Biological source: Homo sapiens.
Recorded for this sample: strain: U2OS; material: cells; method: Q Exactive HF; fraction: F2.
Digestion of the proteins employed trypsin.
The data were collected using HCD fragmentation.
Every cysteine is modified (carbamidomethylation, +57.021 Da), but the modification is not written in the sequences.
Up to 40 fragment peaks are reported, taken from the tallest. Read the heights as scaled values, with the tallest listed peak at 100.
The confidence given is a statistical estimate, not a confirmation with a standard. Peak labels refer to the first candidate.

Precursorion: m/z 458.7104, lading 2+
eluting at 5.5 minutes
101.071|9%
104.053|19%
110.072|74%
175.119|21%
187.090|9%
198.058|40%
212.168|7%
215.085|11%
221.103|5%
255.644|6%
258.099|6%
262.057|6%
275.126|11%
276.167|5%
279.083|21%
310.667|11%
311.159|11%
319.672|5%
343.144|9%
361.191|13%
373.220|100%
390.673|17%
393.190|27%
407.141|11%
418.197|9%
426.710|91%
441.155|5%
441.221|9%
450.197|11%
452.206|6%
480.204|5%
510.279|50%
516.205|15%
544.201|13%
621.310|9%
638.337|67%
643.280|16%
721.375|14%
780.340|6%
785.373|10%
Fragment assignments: 175.119 y(1) | 276.167 y(2) | 373.220 y(3) | 510.279 y(4) | 255.644 y(4)^2 | 638.337 y(5) | 319.672 y(5)^2 | 785.373 y(6) | 393.190 y(6)^2 | 279.083 b(2) | 407.141 b(3) | 544.201 b(4) | 621.310 y(5)-17 | 310.667 y(5)-18^2 | 311.159 y(5)-17^2 | 721.375 y(6)-64 | 361.191 y(6)-64^2 | 215.085 b(2)-64 | 343.144 b(3)-64 | 480.204 b(4)-64 | 516.205 a(4) | 426.710 precursor-64^2 | 450.197 precursor-17^2 | 101.071 imm. Q | 104.053 imm. M | 110.072 imm. H
Best match: MM(+15.99)QHPTR
Certainty: 0.99
Modifications: oxidation on M2; Elemental formula: C36H61N13O11S2; Intensity explained: 81%; Protein: E3 ubiquitin-protein ligase Arkadia (RNF111, Q6ZNA4); Position in protein: 761-767; Neutral mass: 915.406 Da; Order not shown by the fragments: none